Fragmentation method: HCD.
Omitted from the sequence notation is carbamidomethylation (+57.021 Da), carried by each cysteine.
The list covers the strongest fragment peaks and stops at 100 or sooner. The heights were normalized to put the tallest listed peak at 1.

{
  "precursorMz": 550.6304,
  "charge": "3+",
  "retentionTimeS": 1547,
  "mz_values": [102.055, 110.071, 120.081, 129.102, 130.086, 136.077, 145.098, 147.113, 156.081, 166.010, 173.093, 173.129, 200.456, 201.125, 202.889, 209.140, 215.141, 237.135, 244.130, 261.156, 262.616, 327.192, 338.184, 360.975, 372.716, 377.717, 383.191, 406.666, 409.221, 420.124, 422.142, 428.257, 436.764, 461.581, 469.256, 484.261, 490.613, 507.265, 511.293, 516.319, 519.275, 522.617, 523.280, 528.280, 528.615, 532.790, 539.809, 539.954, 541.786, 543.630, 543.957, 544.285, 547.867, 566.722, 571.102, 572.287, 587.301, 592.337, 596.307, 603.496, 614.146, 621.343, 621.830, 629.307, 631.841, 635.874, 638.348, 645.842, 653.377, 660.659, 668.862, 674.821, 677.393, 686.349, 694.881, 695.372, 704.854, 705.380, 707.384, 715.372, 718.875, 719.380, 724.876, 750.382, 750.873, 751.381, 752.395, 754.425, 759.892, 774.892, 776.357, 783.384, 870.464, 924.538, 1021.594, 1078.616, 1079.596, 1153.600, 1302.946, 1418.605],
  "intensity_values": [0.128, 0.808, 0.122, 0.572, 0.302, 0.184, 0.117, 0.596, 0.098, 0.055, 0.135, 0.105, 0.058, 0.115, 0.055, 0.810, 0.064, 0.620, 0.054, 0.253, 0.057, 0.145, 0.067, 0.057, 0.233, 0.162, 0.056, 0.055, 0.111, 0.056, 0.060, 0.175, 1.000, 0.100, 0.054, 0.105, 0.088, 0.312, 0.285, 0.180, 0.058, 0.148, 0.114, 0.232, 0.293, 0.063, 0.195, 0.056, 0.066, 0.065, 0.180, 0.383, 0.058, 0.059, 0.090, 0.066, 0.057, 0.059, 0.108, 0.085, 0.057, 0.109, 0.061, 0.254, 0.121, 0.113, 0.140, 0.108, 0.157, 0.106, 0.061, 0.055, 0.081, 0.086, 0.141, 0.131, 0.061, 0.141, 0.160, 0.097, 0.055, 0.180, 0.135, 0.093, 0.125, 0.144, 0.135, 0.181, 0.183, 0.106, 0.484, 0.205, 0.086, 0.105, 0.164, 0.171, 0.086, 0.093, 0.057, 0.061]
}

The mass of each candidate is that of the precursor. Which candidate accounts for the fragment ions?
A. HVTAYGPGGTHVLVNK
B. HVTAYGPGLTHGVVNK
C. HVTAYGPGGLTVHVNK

Answer: B
The counts of b and y ions that match are 18 for A, 24 for B and 19 for C.

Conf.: secure, 99%
Peak labels:
  110.07 imm H
  129.10 y_1-H2O
  130.09 y_1-NH3
  136.08 imm Y
  145.10 int TA-CO
  147.11 y_1
  173.09 int TA
  173.13 int VT-CO
  201.13 int VT
  209.14 a_2
  215.14 int LT
  237.14 b_2
  244.13 y_2-NH3
  261.16 y_2
  327.19 y_6(2+)
  338.18 b_3
  377.72 y_7(2+)
  383.19 b_8-H2O(2+)
  409.22 b_4
  511.29 y_10(2+)
  516.32 y_5
  539.81 y_11(2+)
  572.29 b_5
  587.30 b_12-H2O(2+)
  596.31 b_12(2+)
  621.34 y_12(2+)
  629.31 b_6
  645.84 b_13(2+)
  653.38 y_6
  695.37 b_14(2+)
  707.38 y_14(2+)
  752.40 b_15(2+)
  754.43 y_7
  783.38 b_8
  924.54 y_9
  1021.59 y_10
  1078.62 y_11